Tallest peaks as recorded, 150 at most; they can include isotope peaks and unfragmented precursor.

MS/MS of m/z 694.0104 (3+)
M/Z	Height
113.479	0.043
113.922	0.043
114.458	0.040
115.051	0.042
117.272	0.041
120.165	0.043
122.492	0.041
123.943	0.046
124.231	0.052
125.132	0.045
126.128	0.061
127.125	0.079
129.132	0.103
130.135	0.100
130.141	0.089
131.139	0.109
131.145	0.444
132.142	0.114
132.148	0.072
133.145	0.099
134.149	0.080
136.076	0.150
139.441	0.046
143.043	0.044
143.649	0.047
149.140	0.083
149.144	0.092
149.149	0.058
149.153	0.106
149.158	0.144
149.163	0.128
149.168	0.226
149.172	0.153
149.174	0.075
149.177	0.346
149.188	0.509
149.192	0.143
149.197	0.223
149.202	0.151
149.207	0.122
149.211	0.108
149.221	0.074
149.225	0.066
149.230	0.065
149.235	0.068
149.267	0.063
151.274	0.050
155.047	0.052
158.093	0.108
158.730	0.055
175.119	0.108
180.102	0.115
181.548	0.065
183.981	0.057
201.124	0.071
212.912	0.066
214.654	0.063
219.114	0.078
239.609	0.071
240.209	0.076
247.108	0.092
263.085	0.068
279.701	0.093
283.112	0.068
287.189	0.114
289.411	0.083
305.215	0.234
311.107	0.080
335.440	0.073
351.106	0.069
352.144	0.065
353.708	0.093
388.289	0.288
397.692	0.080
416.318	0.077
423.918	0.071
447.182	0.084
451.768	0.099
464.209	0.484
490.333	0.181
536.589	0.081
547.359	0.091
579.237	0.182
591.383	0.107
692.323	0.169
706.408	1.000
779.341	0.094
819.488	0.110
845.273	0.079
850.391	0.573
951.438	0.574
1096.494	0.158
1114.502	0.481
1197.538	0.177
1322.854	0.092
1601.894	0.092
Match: K(+304.21)GTDIM(+15.99)YTGTLDCWR, probability 85%; else (+304.21)-KGTDIM(+15.99)YTGTLDCWR, probability 10%
Same sequence; the site is what is uncertain.
Elemental formula: C84[13C]7H143N21[15N]2O28S2
Theoretical neutral mass: 2079.0090 Da
Precursor mass error: +0.2 ppm
Bond coverage: 11 of 14
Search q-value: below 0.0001
Source protein: ADP/ATP translocase 2 (Slc25a5, P51881)
Protein positions: 245-259
Measured neutral mass: 2079.009 Da
Order not shown by the fragments: K1-G2, G9-T10, C13-W14
Identified fragments under the best match: b(4) at 706.408 | y(8) at 951.438 | y(7) at 850.391 | y(3) at 464.209 | y(9) at 1114.502 | tag reporter at 131.145 | intact tag at 305.215 | y(4) at 579.237 | b(2) at 490.333 | y(10)-CH4SO at 1197.538 | y(5) at 692.323 | y(9)-H2O at 1096.494 | imm(Y) at 136.076 | b(3)-H2O^2+ at 287.189 | tag reporter at 132.142 | b(5) at 819.488 | tag reporter at 131.139 | y(1) at 175.119 | y(1)-NH3 at 158.093 | b(3) at 591.383 | tag reporter at 129.132 | tag reporter at 130.135 | tag reporter at 133.145 | b(4)^2+ at 353.708 | tag reporter at 130.141 | y(3)-NH3 at 447.182 | internal-M(+15.99)Y at 311.107 | tag reporter at 134.149 | tag reporter at 127.125 | tag reporter at 132.148 | internal-M(+15.99)Y-CO at 283.112 | tag reporter at 126.128

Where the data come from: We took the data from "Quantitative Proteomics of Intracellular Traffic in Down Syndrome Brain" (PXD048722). The specimen is from Mus musculus. Sample conditions: strain: Ts65Dn x B6C3F1 offspring; material: cerebral cortex synaptic fraction; extract: Triton-insoluble synaptic fraction. Enzyme: trypsin. MS instrument: Orbitrap Fusion.